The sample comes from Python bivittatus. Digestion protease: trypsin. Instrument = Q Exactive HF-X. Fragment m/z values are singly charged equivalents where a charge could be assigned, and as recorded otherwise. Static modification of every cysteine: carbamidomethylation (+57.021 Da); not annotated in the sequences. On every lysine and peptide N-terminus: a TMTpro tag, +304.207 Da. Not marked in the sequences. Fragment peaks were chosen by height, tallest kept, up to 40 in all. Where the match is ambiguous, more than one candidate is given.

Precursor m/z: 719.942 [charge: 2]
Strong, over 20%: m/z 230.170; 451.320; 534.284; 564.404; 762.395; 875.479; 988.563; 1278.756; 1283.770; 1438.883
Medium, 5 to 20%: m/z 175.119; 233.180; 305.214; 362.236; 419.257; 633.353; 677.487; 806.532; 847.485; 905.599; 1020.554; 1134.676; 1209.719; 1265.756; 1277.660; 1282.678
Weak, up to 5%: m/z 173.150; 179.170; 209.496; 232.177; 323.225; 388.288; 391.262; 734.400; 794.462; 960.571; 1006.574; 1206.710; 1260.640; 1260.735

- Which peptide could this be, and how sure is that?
  GGDVELLK
Match confidence: 0.99

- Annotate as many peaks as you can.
  tag ion: 305.214
b1+: 362.236
a2+: 391.262
b2+: 419.257
y1+: 451.320
b3+: 534.284
y2+: 564.404
b4+: 633.353
y3+: 677.487
a5+: 734.400
b5+: 762.395
y4+: 806.532
a6+: 847.485
b6+: 875.479
y5+: 905.599
a7+: 960.571
b7+: 988.563
precursor+: 1438.883

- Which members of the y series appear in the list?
  y1, y2, y3, y4 and y5.